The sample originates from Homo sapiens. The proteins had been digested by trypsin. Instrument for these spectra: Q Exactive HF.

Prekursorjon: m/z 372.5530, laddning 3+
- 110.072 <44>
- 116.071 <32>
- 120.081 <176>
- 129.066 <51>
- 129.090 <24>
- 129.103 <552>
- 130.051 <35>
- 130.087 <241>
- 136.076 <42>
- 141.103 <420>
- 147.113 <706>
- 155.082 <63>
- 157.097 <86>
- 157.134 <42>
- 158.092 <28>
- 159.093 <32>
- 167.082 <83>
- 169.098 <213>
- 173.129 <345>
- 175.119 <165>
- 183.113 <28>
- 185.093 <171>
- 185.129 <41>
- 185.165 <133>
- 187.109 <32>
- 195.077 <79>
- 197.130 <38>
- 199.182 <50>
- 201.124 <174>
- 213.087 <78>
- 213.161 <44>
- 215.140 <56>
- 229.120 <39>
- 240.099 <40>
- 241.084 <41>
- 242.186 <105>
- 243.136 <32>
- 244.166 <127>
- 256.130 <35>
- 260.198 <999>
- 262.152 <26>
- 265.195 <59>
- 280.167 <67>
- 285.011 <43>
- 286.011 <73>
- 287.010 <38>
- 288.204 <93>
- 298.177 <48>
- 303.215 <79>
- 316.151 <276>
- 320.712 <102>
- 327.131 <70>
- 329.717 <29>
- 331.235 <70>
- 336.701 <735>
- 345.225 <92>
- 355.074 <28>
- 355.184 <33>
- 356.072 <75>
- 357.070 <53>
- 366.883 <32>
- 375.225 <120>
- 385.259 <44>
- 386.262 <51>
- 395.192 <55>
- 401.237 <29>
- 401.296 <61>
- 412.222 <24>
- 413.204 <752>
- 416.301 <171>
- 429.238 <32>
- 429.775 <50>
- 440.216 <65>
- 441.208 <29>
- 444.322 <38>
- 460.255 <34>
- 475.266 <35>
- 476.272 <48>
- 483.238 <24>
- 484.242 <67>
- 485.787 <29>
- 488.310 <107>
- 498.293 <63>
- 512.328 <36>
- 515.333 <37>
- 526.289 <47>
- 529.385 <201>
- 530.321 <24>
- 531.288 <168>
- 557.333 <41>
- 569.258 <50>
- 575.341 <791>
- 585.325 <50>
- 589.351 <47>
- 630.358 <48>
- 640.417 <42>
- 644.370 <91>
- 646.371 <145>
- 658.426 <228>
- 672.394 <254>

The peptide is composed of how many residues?
9 residues.

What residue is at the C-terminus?
K, lysine.

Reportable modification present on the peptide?
No, none to report.

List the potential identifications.
QESLELIRK
Reliability: high

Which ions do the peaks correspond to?
147.113	y1 +K
303.215	y2 +R
416.301	y3 +I
529.385	y4 +L
265.195	y4^2
658.426	y5 +E
329.717	y5^2
386.262	y6^2 +L
429.775	y7^2 +S
129.103	y1-H2O
130.087	y1-NH3
640.417	y5-H2O
320.712	y5-H2O^2
485.787	y8-NH3^2
240.099	b2-H2O
241.084	b2-NH3
327.131	b3-H2O
440.216	b4-H2O
569.258	b5-H2O
476.272	b8-H2O^2

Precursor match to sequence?
The mass error is +2.3 ppm, as the calculated m/z is 372.5522.

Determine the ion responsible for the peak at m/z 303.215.
Ion: y2. m/z: 303.215. Corresponds to the last 2 residues (RK), charge 1+.

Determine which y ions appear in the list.
y1, y2, y3, y4, y5, y6 and y7.